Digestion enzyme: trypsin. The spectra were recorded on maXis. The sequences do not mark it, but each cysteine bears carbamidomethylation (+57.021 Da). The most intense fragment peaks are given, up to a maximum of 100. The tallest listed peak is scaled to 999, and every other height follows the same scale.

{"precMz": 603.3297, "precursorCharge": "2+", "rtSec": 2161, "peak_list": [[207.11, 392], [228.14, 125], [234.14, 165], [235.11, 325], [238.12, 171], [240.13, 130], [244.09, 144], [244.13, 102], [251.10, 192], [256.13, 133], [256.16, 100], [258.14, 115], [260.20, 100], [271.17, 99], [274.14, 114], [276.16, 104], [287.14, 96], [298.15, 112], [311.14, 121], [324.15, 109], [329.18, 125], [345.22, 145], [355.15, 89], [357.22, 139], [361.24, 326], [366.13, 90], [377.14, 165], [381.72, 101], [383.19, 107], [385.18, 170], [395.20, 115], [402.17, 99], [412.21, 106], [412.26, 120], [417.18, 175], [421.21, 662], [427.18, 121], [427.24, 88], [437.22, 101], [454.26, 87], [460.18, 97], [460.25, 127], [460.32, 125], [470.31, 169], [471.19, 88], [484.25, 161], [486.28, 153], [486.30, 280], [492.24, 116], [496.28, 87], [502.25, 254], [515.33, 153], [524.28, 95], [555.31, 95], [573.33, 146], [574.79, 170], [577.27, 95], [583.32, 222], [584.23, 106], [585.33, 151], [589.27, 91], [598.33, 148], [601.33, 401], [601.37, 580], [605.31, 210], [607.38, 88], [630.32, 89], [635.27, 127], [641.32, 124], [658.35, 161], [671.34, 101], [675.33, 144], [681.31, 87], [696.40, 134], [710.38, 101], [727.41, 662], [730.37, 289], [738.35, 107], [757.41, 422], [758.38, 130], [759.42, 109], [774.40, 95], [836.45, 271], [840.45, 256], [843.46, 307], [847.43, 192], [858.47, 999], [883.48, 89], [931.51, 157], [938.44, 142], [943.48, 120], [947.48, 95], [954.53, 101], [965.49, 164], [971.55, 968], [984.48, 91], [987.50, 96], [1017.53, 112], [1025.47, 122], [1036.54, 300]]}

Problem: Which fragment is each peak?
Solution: a2+ = 207.11 | b2+ = 235.11 | y2-H2O+ = 258.14 | y2+ = 276.16 | int TVR = 357.22 | int LTVR = 470.31 | y8++ = 486.28 | y4+ = 502.25 | y5-NH3+ = 641.32 | y5+ = 658.35 | y6+ = 757.41 | y7-H2O+ = 840.45 | y7+ = 858.47 | y8-NH3+ = 954.53 | y8+ = 971.55

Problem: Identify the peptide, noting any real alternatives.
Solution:
* SFLTVRPEEK 0.99

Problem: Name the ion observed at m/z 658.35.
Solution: m/z 658.35: y5+, the last 5 residues (RPEEK), charge 1+.

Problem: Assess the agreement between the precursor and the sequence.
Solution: Using the theoretical m/z of 603.3299, one obtains an error of -0.3 ppm.

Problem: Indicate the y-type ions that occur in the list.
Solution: y2, y4, y5, y6, y7 and y8.